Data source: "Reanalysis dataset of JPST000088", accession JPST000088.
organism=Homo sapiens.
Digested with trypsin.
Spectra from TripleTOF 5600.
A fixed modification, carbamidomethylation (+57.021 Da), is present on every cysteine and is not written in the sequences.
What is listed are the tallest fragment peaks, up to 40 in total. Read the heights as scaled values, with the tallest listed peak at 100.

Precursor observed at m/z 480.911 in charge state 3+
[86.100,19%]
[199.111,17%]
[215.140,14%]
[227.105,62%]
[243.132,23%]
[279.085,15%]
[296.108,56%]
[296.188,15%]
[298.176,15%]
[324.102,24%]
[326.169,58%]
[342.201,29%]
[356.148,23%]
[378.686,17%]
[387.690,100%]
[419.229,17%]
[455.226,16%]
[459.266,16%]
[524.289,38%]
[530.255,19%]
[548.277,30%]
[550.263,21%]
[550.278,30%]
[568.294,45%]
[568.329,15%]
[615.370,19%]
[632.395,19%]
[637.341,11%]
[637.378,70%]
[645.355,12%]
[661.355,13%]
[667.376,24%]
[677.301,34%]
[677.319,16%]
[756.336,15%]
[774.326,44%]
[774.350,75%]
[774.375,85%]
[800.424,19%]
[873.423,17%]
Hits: {"ELVPEVPEEQGSK": 0.99}
Chemical formula: C62H101N15O24 | Intensity explained: 50% | Cleavages seen: 7 of 12 | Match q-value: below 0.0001 | From protein: Microtubule-associated protein 1A (MAP1A, P78559) | Measured neutral mass: 1439.711 Da | Order taken from the database: E1-L2, P4-E5, Q10-K13
Fragment annotation: 86.100 L/I immonium, 199.111 internal PE-CO, 215.140 a2+, 227.105 internal PE, 243.132 b2+, 342.201 b3+, 356.148 internal PEE, 378.686 y7-H2O++, 387.690 y7++, 419.229 y4+, 530.255 y5-H2O+, 548.277 y5+, 550.263 y10++, 550.278 b5-H2O+, 568.294 b5+, 667.376 b6+, 677.319 y6+, 774.375 y7+, 873.423 y8+